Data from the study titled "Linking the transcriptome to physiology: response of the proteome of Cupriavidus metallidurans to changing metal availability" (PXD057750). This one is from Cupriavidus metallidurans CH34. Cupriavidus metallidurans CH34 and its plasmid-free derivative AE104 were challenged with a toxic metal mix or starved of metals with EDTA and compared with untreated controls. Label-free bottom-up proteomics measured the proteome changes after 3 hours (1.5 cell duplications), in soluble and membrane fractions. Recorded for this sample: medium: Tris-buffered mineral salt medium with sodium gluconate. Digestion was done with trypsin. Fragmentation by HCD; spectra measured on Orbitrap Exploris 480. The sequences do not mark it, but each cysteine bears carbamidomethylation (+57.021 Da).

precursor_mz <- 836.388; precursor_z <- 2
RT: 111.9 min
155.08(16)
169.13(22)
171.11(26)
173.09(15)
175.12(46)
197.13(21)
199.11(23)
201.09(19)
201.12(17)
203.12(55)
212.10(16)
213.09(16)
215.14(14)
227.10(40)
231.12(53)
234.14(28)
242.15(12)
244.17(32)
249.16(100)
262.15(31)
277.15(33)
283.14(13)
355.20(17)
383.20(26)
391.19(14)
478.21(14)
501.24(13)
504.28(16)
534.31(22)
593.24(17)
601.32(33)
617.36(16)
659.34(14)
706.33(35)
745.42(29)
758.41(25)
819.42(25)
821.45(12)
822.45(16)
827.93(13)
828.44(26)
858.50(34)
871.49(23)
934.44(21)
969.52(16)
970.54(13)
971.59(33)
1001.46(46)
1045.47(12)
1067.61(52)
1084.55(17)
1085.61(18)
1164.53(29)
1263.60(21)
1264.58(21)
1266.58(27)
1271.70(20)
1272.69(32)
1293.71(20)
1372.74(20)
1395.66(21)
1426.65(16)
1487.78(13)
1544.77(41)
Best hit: YLEGFQDILDEDSK (99%)
Chemical formula: C74H110N16O28
Calculated monoisotopic mass: 1670.7675 Da
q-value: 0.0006
Source protein: Histidine--tRNA ligase (hisS, Q1LLJ2)
Residues the ladder does not order: Y1-L2, G4-Q6, E11-D12, S13-K14
What each peak is:
y2	234.14
a2	249.16
b2	277.15
y4	478.21
y5	593.24
y6	706.33
y7	819.42
y8	934.44
y9-NH3	1045.47
y11	1266.58